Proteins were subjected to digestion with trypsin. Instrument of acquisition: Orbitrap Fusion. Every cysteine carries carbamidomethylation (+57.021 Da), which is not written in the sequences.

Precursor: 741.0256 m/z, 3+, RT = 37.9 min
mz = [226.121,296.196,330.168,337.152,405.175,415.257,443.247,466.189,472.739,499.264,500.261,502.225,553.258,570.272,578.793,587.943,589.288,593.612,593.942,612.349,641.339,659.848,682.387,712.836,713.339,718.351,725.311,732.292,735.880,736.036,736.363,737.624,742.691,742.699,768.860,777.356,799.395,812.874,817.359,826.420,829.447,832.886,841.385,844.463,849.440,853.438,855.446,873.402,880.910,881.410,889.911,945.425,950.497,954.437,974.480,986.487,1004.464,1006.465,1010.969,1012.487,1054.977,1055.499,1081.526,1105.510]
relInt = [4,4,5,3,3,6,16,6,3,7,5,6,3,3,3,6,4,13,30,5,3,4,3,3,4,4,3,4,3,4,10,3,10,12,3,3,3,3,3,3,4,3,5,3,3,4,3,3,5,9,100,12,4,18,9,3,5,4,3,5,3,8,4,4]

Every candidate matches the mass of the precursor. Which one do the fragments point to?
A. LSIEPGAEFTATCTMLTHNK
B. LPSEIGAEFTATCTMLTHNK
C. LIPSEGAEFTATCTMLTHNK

A. Looking at matched b and y ions, we get 13 for A, 9 for B and 9 for C.

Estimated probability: 99%
Identified fragments:
296.196 b3-H2O
405.175 internal GAEF
415.257 a4
443.247 b4
499.264 y4
502.225 internal PGAEF
553.258 y9++
612.349 y5
712.836 y12++
713.339 y12++ 13C
777.356 y13++
812.874 y14++
826.420 y7-H2O
841.385 y15++
880.910 y16-H2O++
881.410 y16-H2O++ 13C
889.911 y16++
945.425 y17-H2O++
954.437 y17++
1004.464 y8
1010.969 y18++
1105.510 y9